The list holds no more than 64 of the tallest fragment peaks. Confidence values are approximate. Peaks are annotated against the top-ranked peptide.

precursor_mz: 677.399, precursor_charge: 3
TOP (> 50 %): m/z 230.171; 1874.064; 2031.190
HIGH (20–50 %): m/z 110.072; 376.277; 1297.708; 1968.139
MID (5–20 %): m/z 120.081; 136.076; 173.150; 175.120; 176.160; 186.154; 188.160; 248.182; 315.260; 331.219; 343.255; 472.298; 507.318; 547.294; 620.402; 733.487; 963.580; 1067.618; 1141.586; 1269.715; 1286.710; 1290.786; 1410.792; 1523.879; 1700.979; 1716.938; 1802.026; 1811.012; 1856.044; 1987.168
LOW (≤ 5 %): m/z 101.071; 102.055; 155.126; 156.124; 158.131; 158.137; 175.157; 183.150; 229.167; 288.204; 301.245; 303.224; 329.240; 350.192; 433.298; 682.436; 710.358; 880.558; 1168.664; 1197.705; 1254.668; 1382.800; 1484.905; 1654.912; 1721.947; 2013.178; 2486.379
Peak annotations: 102.055 = imm(E) | 136.076 = imm(Y) | 230.171 = intact tag | 303.224 = a1 | 331.219 = b1 | 376.277 = y1 | 507.318 = y2 | 547.294 = b3 | 620.402 = y3 | 710.358 = b4 | 733.487 = y4 | 963.580 = y6 | 1067.618 = b5 | 1168.664 = b6 | 1269.715 = a7 | 1297.708 = b7 | 1382.800 = a8 | 1410.792 = b8 | 1523.879 = b9 | 1654.912 = b10
Interpretation: [TMT6plex]-TSEYK[TMT6plex]TEIIMK[TMT6plex] (confident, 99%)
Mods: a TMT 6/10/11-plex tag on the N-terminus, a TMT 6/10/11-plex tag on K5 and a TMT 6/10/11-plex tag on K11
Formula: C83[13C]12H159N16[15N]3O26S
Monoisotopic mass: 2029.1738 Da
Intensity explained: 39%
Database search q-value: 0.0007
Source protein: Sickle tail protein homolog (KIAA1217, Q5T5P2)
Position in protein: 1232-1242
Organism: Homo sapiens
Precursor neutral mass: 2029.175 Da

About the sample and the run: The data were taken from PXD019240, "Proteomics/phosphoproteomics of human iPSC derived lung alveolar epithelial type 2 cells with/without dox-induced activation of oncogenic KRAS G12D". The sample originates from Homo sapiens. Recorded for this sample: strain: iPSC line with NKX2-1 GFP and SFTPC tdTomato reporters; material: iPSC-derived alveolar epithelial type 2 cells; genotype: doxycycline-inducible KRAS G12D in AAVS1; extract: whole proteome; tmt mix: doxycycline vs vehicle. Digestion: trypsin. MS used: Q Exactive HF-X. Peaks come from MaxQuant's processed lists, in which most multiply charged fragments are given as 1+.